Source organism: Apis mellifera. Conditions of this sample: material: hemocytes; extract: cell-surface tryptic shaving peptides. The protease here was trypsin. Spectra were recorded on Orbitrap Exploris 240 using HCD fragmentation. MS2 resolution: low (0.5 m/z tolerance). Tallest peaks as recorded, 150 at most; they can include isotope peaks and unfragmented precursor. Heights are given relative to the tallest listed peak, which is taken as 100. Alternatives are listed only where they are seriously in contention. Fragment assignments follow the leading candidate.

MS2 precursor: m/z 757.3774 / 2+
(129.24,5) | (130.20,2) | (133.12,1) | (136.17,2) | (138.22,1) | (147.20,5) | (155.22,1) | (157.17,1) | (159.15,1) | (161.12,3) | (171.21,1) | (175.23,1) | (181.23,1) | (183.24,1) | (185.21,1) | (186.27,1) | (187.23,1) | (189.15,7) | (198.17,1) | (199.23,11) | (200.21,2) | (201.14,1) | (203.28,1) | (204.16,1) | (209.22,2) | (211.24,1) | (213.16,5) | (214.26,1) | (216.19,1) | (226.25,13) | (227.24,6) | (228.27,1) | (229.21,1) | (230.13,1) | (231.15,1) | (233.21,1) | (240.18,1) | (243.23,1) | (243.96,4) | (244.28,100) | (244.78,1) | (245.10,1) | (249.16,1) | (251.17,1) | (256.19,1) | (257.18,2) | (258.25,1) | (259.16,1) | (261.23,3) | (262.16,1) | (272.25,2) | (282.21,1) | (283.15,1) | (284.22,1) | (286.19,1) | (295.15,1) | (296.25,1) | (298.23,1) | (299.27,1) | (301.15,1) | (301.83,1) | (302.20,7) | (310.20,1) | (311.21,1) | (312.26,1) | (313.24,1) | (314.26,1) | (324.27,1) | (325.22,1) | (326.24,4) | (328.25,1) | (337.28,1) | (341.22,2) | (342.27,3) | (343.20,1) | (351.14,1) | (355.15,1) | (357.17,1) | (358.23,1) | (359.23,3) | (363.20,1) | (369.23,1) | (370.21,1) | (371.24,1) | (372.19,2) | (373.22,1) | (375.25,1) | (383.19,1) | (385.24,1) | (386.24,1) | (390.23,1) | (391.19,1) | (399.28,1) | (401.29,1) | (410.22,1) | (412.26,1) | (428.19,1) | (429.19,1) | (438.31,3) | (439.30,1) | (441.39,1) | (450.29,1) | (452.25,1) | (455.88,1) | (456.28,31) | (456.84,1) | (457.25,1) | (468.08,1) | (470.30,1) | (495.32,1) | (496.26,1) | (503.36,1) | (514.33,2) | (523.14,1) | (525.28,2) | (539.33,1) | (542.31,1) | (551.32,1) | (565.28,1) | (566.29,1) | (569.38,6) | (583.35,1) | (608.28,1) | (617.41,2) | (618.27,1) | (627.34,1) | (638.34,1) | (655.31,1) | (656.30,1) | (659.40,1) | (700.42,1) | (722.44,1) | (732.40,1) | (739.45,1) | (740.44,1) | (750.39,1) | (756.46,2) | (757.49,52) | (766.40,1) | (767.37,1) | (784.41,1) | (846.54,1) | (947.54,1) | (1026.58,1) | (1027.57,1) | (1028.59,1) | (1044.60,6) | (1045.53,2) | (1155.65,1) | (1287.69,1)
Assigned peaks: 147.20 y1 +K; 261.23 y2 +N; 1044.60 y9; 227.24 b2 +LI; 342.27 b3 +D; 129.24 y1-H2O; 244.28 y2-NH3; 199.23 a2; 1045.53 y9 13C
Possible identities:
1. LIDQPTNDNIENK (0.99)
Modified residues: none | Theoretical neutral mass: 1512.7420 Da | Precursor mass error: -1.2 ppm | Bonds covered: 5 of 12 | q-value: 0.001 | Protein: G patch domain-containing protein 1 homolog (LOC552172, A0A7M7RCX0) | Location: 550-562 | Species: Apis mellifera | Neutral mass: 1512.740 Da | Residues the ladder does not order: P5-E11